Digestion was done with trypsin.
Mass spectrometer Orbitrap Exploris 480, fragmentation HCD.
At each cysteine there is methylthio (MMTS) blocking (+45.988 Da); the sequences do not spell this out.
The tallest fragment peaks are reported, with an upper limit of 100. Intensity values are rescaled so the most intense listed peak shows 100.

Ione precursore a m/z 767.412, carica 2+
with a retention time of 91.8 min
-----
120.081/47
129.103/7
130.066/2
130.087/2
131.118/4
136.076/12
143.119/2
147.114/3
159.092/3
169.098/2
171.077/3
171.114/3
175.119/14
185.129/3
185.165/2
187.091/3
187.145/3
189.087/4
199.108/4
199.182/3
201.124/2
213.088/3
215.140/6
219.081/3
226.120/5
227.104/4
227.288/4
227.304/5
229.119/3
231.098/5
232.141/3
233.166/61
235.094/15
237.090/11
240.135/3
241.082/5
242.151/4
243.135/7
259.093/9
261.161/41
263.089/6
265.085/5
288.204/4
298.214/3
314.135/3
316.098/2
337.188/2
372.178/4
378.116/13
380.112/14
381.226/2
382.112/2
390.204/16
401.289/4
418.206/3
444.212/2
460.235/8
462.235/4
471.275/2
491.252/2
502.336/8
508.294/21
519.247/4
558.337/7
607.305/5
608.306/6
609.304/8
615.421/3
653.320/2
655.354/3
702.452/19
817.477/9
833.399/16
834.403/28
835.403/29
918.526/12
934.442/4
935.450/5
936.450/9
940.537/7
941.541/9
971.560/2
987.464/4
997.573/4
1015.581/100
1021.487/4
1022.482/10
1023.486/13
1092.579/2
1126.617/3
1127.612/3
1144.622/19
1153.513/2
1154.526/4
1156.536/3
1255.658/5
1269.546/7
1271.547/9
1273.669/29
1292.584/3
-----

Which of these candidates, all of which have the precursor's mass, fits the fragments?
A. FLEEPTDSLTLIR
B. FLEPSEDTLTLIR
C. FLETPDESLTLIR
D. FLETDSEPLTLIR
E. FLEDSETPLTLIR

A - FLEEPTDSLTLIR.

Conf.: 0.99
Fragment assignments: 120.081 is immonium F, 171.114 is internal-PT-CO, 175.119 is y1, 187.145 is internal-LT-CO, 199.108 is internal-PT, 201.124 is internal-SL, 215.140 is internal-LT, 227.104 is internal-EP, 231.098 is internal-EE-CO, 233.166 is a2, 241.082 is internal-EE-H2O, 243.135 is internal-LE, 259.093 is internal-EE, 261.161 is b2, 288.204 is y2, 314.135 is internal-PTD, 372.178 is internal-LEE, 390.204 is b3, 401.289 is y3, 491.252 is a4, 502.336 is y4, 508.294 is y9 2+, 519.247 is b4, 615.421 is y5, 702.452 is y6, 817.477 is y7, 918.526 is y8, 997.573 is y9-H2O, 1015.581 is y9, 1126.617 is y10-H2O, 1127.612 is y10-H2O isotope, 1144.622 is y10, 1255.658 is y11-H2O, 1273.669 is y11